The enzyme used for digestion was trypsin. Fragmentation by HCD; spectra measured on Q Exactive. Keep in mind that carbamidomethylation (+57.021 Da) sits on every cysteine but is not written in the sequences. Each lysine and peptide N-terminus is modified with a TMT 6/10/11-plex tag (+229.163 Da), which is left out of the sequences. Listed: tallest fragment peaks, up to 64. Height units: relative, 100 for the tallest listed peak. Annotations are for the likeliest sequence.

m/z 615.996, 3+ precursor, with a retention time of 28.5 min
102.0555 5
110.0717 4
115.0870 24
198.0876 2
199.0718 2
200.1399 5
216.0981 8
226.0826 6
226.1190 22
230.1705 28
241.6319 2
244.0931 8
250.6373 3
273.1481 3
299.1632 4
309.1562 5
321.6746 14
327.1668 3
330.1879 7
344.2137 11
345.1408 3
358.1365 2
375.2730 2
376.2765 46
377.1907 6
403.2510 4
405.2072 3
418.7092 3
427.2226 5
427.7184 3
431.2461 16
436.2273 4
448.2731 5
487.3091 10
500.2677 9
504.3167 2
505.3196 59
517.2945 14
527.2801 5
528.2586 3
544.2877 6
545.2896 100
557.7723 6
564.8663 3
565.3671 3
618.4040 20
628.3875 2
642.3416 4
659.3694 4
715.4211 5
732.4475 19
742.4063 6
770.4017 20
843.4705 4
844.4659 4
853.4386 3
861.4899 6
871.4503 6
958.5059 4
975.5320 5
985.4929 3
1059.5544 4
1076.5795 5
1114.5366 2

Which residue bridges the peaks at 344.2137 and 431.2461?
The gap is 87.0324, which matches serine (S), residue mass 87.0320.

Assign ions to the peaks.
* 376.2765 = y1 +K
* 505.3196 = y2 +E
* 618.4040 = y3 +L
* 732.4475 = y4 +N
* 861.4899 = y5 +E
* 975.5320 = y6 +N
* 1076.5795 = y7 +T
* 344.2137 = b1 +N
* 431.2461 = b2 +S
* 545.2896 = b3 +N
* 642.3416 = b4 +P
* 770.4017 = b5 +Q
* 871.4503 = b6 +T
* 985.4929 = b7 +N
* 1114.5366 = b8 +E
* 487.3091 = y2-H2O
* 715.4211 = y4-NH3
* 844.4659 = y5-NH3
* 958.5059 = y6-NH3
* 1059.5544 = y7-NH3
* 527.2801 = b3-H2O
* 528.2586 = b3-NH3
* 853.4386 = b6-H2O
* 403.2510 = a2
* 517.2945 = a3
* 742.4063 = a5
* 198.0876 = internal TN-H2O
* 216.0981 = internal TN
* 226.0826 = internal NE-H2O
* 226.1190 = internal PQ
* 244.0931 = internal NE
* 309.1562 = internal PQT-H2O
* 327.1668 = internal PQT
* 345.1408 = internal TNE
* 358.1365 = internal NEN
* 102.0555 = immonium E
* 230.1705 = cleaved tag

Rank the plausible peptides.
* NSNPQTNENLEK	0.99